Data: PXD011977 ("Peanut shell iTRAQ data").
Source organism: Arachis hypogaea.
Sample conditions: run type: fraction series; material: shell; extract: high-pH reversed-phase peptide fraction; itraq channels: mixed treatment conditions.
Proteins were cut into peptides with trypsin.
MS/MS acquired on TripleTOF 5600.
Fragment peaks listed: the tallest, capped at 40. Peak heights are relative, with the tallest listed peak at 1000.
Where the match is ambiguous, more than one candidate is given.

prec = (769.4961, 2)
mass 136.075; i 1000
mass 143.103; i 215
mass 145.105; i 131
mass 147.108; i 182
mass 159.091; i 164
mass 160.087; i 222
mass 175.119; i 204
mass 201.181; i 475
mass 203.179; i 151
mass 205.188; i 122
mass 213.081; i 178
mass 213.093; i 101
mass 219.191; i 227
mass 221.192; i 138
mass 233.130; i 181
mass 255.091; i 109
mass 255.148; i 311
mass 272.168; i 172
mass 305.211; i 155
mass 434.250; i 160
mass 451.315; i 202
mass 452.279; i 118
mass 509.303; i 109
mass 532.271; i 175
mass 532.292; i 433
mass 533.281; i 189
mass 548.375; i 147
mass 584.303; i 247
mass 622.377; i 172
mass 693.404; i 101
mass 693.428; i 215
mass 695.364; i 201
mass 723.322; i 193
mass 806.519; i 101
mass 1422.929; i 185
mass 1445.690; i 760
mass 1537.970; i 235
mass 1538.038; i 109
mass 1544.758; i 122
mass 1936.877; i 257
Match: [iTRAQ8plex]-FGLAIALK[iTRAQ8plex]P - good, 90%
Calculated monoisotopic mass: 1536.9853 Da; Precursor neutral mass: 1536.978 Da; Order not shown by the fragments: A6-L7
Fragment assignments:
- whole tag, 305.211
- b1, 452.279
- b2, 509.303
- y2, 548.375
- b3, 622.377
- b4, 693.428
- b5, 806.519
- b8, 1422.929